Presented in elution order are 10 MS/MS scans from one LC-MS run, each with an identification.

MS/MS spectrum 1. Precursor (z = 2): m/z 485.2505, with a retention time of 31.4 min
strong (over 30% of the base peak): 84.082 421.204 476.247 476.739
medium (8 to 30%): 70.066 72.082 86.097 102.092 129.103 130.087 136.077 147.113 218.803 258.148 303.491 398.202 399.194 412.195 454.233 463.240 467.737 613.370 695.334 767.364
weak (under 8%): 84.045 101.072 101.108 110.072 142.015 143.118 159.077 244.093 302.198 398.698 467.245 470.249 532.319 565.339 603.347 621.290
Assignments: 70.066 (immonium P), 84.045 (a1+), 84.082 (immonium K-NH3), 101.072 (immonium Q), 101.108 (immonium K), 129.103 (y1-H2O+), 130.087 (y1-NH3+), 147.113 (y1+), 258.148 (y6-NH3++), 398.202 (int(PSAAA)), 476.247 (precursor-H2O++), 476.739 (precursor-NH3++), 532.319 (y6+), 603.347 (y7+)
Call: [-17.0265]-QPSAAAAAATK [probable, 90%]
Calculated monoisotopic mass: 968.4927 Da | Precursor error: -6.5 ppm | Backbone bonds with an ion: 3 of 10 | Observed mass: 968.486 Da | Order not fixed by the main ion series: Q1-A4, A6-T10

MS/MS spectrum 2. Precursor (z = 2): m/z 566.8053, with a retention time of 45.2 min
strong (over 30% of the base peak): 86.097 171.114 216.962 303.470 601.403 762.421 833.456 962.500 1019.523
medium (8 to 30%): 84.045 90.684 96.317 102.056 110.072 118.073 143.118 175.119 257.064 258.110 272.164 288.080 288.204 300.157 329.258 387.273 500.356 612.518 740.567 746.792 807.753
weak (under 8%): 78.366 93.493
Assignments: 84.045 (immonium E-H2O), 86.097 (immonium L/I), 102.056 (immonium E), 143.118 (a2+), 171.114 (b2+), 175.119 (y1+), 258.110 (int(GEA)), 272.164 (a3+), 288.204 (y2+), 300.157 (b3+), 387.273 (y3+), 500.356 (y4+), 601.403 (y5+), 762.421 (y6+), 833.456 (y7+), 962.500 (y8+), 1019.523 (y9+)
Call: LGEAC[+58.0055]TIVIR [probable, 90%]
Observed mass: 1131.596 Da

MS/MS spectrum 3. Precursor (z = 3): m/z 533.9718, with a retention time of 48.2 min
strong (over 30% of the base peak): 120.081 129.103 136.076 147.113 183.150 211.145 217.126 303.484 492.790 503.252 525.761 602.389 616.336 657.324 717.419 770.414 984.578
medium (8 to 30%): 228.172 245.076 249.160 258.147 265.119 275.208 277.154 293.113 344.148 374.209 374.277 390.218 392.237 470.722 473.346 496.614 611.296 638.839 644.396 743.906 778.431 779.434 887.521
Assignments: 129.103 (y1-H2O+), 136.076 (immonium Y), 147.113 (y1+), 183.150 (a2+), 211.145 (b2+), 228.172 (int(VK)), 245.076 (int(DE)), 249.160 (int(IY-CO)), 265.119 (int(YE-CO)), 275.208 (y2+), 277.154 (int(IY)), 293.113 (int(YE)), 344.148 (int(DEV)), 374.209 (int(PIY)), 374.277 (y3+), 473.346 (y4+), 492.790 (y9++), 503.252 (int(PIYE)), 602.389 (y5+), 616.336 (b5+), 638.839 (y11++), 657.324 (int(PIYEPG)), 717.419 (y6+), 743.906 (y13++), 770.414 (b7+), 887.521 (y8+), 984.578 (y9+)
Call: LPIYEPGLDEVVKK [confident, 99%]
Calculated monoisotopic mass: 1598.8920 Da | Precursor error: +1.0 ppm | Backbone bonds with an ion: 12 of 13 | Observed mass: 1598.894 Da | Order not fixed by the main ion series: Y4-E5

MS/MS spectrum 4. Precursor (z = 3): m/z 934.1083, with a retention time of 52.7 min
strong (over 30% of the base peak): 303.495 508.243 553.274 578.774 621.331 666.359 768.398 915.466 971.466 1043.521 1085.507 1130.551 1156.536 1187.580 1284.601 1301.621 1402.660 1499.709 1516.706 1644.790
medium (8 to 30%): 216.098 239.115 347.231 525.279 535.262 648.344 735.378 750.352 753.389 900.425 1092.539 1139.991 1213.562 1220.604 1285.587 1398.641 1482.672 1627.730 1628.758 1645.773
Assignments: 216.098 (int(NT)), 239.115 (b2+), 347.231 (y3+), 508.243 (y4+), 525.279 (a6+), 535.262 (b6-H2O+), 553.274 (b6+), 578.774 (b12++), 621.331 (y5+), 648.344 (b7-H2O+), 666.359 (b7+), 735.378 (b8-H2O+), 750.352 (b16++), 753.389 (b8+), 768.398 (y6+), 900.425 (b9+), 915.466 (y7+), 971.466 (b10+), 1043.521 (y8+), 1085.507 (b11+), 1092.539 (b12-CH4SO+), 1130.551 (y9+), 1156.536 (b12+), 1187.580 (y10+), 1213.562 (b13+), 1220.604 (b14-CH4SO+), 1284.601 (b14+), 1301.621 (y11+), 1398.641 (b15+), 1402.660 (y12+), 1482.672 (b16-NH3+), 1499.709 (b16+), 1516.706 (y13+), 1627.730 (y15-NH3+), 1644.790 (y15+)
Call: HTGSGILSM[+15.9949]ANAGANTNGSQFFIC[+58.0055]TVK [probable, 90%]
Observed mass: 2799.303 Da

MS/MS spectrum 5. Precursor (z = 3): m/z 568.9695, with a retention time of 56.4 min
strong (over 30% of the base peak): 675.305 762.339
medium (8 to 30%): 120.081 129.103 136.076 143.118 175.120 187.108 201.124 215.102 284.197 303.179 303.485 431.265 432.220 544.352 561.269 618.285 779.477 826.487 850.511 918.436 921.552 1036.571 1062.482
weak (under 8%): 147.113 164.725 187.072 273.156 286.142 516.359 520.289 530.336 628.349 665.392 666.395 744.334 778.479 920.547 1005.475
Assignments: 120.081 (immonium F), 143.118 (a2+), 175.120 (y1+), 187.072 (int(GE)), 187.108 (int(VS)), 284.197 (b3+), 303.179 (y3+), 431.265 (int(GLLF)), 432.220 (y4+), 516.359 (a5+), 544.352 (b5+), 561.269 (y5+), 618.285 (y6+), 675.305 (y7+), 744.334 (y8-H2O+), 762.339 (y8+), 826.487 (b9-H2O+), 918.436 (y10+), 1005.475 (y11+), 1062.482 (y12+)
Call: LGLLFVGSGVSGGEEGAR [confident, 99%]
Calculated monoisotopic mass: 1703.8842 Da | Precursor error: +1.4 ppm | Backbone bonds with an ion: 12 of 17 | Observed mass: 1703.887 Da | Order not fixed by the main ion series: L1-L3, L4-F5, G9-V10, G16-A17

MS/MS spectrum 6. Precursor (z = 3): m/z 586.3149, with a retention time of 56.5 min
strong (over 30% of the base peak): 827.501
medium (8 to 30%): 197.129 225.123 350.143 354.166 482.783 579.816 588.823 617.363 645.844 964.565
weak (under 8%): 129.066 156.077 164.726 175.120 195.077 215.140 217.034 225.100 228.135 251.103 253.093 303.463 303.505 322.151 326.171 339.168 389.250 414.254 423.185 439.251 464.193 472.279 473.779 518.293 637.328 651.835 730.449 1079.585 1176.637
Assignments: 175.120 (y1+), 197.129 (a2+), 215.140 (int(TL)), 225.100 (int(DH-CO)), 225.123 (b2+), 228.135 (int(IN)), 253.093 (int(DH)), 326.171 (a3+), 350.143 (int(PDH)), 354.166 (b3+), 389.250 (y3+), 414.254 (y7++), 464.193 (int(NPDH)), 473.779 (y8-H2O++), 482.783 (y8++), 518.293 (y4+), 579.816 (y10-H2O++), 588.823 (y10++), 617.363 (y5+), 637.328 (y11-NH3++), 645.844 (y11++), 730.449 (y6+), 827.501 (y7+), 964.565 (y8+), 1079.585 (y9+), 1176.637 (y10+)
Call: [-17.0265]-QLEINPDHPIVETLR [confident, 99%]
Calculated monoisotopic mass: 1755.9155 Da | Precursor error: +4.2 ppm | Backbone bonds with an ion: 12 of 14 | Observed mass: 1755.923 Da | Order not fixed by the main ion series: Q1-L2, T13-L14

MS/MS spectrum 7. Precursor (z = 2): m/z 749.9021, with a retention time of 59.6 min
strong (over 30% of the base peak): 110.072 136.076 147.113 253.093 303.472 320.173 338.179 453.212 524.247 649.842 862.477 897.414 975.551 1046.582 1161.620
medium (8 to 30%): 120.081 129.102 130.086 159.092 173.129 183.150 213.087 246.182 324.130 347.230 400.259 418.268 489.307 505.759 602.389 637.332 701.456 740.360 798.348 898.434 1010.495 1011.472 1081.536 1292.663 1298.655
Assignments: 110.072 (immonium H), 129.102 (y1-H2O+), 130.086 (y1-NH3+), 147.113 (y1+), 173.129 (a2+), 246.182 (y2+), 253.093 (int(HD)), 320.173 (b3-H2O+), 324.130 (int(HDA)), 338.179 (b3+), 347.230 (y3+), 400.259 (y4-H2O+), 418.268 (y4+), 453.212 (b4+), 489.307 (y5+), 505.759 (b9++), 524.247 (b5+), 602.389 (y6+), 637.332 (b6+), 649.842 (y12++), 701.456 (y7+), 798.348 (b7+), 862.477 (y8+), 897.414 (b8+), 975.551 (y9+), 1010.495 (b9+), 1046.582 (y10+), 1081.536 (b10+), 1161.620 (y11+)
Call: SLHDALC[+58.0055]VLAATVK [probable, 90%]
Observed mass: 1497.790 Da

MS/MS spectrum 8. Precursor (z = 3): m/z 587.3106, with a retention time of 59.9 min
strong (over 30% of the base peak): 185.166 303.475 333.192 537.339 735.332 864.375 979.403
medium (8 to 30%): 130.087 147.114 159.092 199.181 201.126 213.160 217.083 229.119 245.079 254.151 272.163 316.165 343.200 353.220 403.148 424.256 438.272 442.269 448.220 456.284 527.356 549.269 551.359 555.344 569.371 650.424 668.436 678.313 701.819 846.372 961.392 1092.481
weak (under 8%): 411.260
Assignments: 130.087 (y1-NH3+), 147.114 (y1+), 159.092 (immonium W), 185.166 (a2+), 201.126 (int(ID-CO)), 213.160 (b2+), 217.083 (int(TD)), 229.119 (int(ID)), 245.079 (int(DE)), 254.151 (int(LGT-H2O)), 272.163 (int(LGT)), 316.165 (y2-NH3+), 333.192 (y2+), 343.200 (int(GTIA)), 353.220 (b4-H2O+), 403.148 (int(GETD)), 448.220 (y3+), 537.339 (b6-H2O+), 549.269 (y4+), 650.424 (b7-H2O+), 668.436 (b7+), 678.313 (y5+), 735.332 (y6+), 846.372 (y7-H2O+), 864.375 (y7+), 961.392 (y8-H2O+), 979.403 (y8+), 1092.481 (y9+)
Call: VLGTIALIDEGETDWK [probable, 95%]
Calculated monoisotopic mass: 1758.9040 Da | Precursor error: +3.4 ppm | Backbone bonds with an ion: 10 of 15 | Observed mass: 1758.910 Da | Order not fixed by the main ion series: V1-L2, G3-L7

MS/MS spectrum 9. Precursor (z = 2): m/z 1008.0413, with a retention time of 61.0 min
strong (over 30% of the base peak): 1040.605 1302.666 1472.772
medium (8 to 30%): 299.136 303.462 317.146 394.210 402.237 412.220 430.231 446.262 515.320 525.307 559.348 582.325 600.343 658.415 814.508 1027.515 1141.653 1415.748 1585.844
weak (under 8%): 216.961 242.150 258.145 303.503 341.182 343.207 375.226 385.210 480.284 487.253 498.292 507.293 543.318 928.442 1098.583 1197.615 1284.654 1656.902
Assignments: 242.150 (int(AIG)), 258.145 (b3+), 317.146 (int(GSTA)), 341.182 (b4-H2O+), 375.226 (y3+), 385.210 (int(EGVV)), 402.237 (a5+), 412.220 (b5-H2O+), 430.231 (b5+), 446.262 (y4+), 515.320 (a6+), 525.307 (b6-H2O+), 543.318 (b6+), 559.348 (y5+), 582.325 (b7-H2O+), 600.343 (b7+), 658.415 (y6+), 814.508 (y8+), 1040.605 (y10+), 1141.653 (y11+), 1284.654 (y12-H2O+), 1302.666 (y12+), 1415.748 (y13+), 1472.772 (y14+), 1585.844 (y15+), 1656.902 (y16+)
Call: LGSTAIGIC[+58.0055]TPEGVVLAVEK [probable, 90%]
Observed mass: 2014.068 Da

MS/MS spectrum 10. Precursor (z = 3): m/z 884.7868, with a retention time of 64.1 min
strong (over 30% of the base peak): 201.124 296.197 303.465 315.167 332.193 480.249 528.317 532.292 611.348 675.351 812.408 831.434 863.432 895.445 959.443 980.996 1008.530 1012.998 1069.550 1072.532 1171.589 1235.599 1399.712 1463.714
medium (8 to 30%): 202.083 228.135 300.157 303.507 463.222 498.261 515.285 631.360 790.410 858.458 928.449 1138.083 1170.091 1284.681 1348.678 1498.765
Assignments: 201.124 (b2+), 202.083 (int(SN)), 228.135 (int(NL)), 296.197 (b3-H2O+), 300.157 (int(GLE)), 315.167 (y3-NH3+), 332.193 (y3+), 463.222 (int(GLEY)), 498.261 (b5-NH3+), 515.285 (b5+), 528.317 (y5+), 611.348 (b6-NH3+), 675.351 (y6+), 812.408 (y7+), 863.432 (y14++), 895.445 (y8-CH4SO+), 959.443 (y8+), 980.996 (b17-NH3++), 1008.530 (y9-CH4SO+), 1012.998 (y17++), 1069.550 (y18++), 1072.532 (y9+), 1138.083 (y20-CH4SO++), 1170.091 (y20++), 1235.599 (y10+), 1284.681 (y11-CH4SO+), 1348.678 (y11+), 1399.712 (y12-CH4SO+), 1463.714 (y12+)
Call: LSLSNLGLEYVDLYLM[+15.9949]HM[+15.9949]PVGQK [confident, 99%]
Calculated monoisotopic mass: 2651.3339 Da | Precursor error: +1.8 ppm | Backbone bonds with an ion: 14 of 22 | Observed mass: 2651.339 Da | Order not fixed by the main ion series: L1-S2, S4-N5, G7-E9, Y10-V11, P19-V20, G21-K23

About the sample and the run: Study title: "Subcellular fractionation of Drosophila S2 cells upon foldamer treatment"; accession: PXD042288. organism=Drosophila melanogaster. Recorded for this sample: material: cultured cells; medium: Schneider's Drosophila medium; time: 48 h. Digestion of the proteins employed trypsin. The fragmentation method was HCD, and the measurements were made on Q Exactive HF.